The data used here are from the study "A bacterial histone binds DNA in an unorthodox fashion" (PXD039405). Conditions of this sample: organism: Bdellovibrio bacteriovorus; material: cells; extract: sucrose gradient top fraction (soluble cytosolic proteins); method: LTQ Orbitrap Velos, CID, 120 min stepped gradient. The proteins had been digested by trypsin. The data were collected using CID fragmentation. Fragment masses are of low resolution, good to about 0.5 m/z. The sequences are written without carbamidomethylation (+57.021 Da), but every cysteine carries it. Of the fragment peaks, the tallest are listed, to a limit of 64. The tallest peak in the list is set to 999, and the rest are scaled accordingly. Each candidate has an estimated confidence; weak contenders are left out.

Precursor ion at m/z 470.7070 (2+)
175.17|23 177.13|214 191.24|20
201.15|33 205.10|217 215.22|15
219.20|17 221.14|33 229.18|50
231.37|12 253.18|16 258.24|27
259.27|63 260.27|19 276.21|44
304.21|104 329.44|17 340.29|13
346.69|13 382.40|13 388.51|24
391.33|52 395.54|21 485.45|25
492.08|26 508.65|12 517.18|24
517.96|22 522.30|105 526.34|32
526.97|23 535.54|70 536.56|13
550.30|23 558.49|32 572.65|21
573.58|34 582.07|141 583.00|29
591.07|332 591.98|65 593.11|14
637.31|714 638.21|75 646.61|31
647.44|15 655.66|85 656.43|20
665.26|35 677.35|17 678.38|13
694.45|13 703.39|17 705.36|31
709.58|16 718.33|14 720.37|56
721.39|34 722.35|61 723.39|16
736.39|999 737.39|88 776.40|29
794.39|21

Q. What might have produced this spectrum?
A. GFVDMDEK
Confidence: 99%

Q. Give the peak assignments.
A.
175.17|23[?] 177.13|214[a2] 191.24|20[?]
201.15|33[?] 205.10|217[b2] 215.22|15[?]
219.20|17[?] 221.14|33[?] 229.18|50[?]
231.37|12[?] 253.18|16[?] 258.24|27[y2-H2O]
259.27|63[y2-NH3] 260.27|19[?] 276.21|44[?]
304.21|104[b3] 329.44|17[?] 340.29|13[?]
346.69|13[?] 382.40|13[?] 388.51|24[?]
391.33|52[y3] 395.54|21[?] 485.45|25[?]
492.08|26[?] 508.65|12[?] 517.18|24[?]
517.96|22[?] 522.30|105[y4] 526.34|32[?]
526.97|23[?] 535.54|70[?] 536.56|13[?]
550.30|23[b5] 558.49|32[?] 572.65|21[?]
573.58|34[?] 582.07|141[?] 583.00|29[?]
591.07|332[?] 591.98|65[?] 593.11|14[?]
637.31|714[y5] 638.21|75[y5 M+1] 646.61|31[?]
647.44|15[?] 655.66|85[?] 656.43|20[?]
665.26|35[b6] 677.35|17[?] 678.38|13[?]
694.45|13[?] 703.39|17[?] 705.36|31[?]
709.58|16[?] 718.33|14[?] 720.37|56[?]
721.39|34[?] 722.35|61[?] 723.39|16[?]
736.39|999[y6] 737.39|88[y6 M+1] 776.40|29[b7-H2O]
794.39|21[b7]